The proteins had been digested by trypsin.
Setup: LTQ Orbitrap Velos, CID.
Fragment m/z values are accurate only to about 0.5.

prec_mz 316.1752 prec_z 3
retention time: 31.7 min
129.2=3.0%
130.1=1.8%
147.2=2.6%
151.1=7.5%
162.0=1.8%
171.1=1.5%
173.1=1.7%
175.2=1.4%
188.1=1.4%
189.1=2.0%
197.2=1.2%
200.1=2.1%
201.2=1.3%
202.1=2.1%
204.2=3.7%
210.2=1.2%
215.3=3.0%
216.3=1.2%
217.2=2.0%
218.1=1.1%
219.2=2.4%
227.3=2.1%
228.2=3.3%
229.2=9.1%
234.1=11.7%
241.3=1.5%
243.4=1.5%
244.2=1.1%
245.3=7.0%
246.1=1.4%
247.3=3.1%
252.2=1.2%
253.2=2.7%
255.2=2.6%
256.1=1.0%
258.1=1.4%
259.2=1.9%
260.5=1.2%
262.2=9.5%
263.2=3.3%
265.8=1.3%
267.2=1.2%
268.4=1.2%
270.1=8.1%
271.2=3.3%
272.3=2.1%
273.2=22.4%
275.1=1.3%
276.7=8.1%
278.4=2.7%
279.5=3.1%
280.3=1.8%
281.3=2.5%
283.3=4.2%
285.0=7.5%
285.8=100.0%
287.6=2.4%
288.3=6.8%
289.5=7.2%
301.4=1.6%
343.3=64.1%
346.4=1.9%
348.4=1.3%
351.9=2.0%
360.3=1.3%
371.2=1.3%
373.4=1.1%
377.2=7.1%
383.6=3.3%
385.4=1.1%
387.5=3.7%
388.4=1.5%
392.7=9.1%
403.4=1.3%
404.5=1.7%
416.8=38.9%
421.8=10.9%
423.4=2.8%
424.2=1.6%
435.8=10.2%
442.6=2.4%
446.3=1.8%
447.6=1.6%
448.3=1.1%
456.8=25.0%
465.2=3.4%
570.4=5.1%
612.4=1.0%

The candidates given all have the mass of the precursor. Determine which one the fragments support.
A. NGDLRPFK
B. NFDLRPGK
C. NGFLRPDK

B, i.e. NFDLRPGK. Counting the matched b and y ions gives 5 for A, 11 for B and 6 for C.

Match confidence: 99%
Annotation:
| m/z | ion |
|---|---|
| 147.2 | y1 |
| 204.2 | y2 |
| 229.2 | y4(2+) |
| 234.1 | a2 |
| 262.2 | b2 |
| 285.8 | y5(2+) |
| 343.3 | y6(2+) |
| 377.2 | b3 |
| 416.8 | y7(2+) |
| 570.4 | y5 |